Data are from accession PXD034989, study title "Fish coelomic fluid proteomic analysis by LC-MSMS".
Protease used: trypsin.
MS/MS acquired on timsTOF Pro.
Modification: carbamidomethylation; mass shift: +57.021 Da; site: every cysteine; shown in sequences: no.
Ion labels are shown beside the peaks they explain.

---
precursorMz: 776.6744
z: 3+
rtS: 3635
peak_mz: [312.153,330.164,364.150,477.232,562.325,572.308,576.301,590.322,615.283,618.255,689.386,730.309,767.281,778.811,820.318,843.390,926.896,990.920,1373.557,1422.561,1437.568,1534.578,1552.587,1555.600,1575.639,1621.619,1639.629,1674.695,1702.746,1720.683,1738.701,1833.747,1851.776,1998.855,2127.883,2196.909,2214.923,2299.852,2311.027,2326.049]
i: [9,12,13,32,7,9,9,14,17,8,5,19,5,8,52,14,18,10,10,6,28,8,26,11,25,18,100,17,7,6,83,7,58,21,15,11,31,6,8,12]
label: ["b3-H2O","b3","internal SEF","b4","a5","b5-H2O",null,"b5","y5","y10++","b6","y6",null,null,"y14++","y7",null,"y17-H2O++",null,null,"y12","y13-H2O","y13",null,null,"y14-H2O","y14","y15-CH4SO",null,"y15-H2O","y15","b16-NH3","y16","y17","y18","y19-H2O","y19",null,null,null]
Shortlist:
1. ISEFLVSDSDM[+15.9949]NMLDHSSER - 50%
2. ISEFLVSDSDMNM[+15.9949]LDHSSER - 45%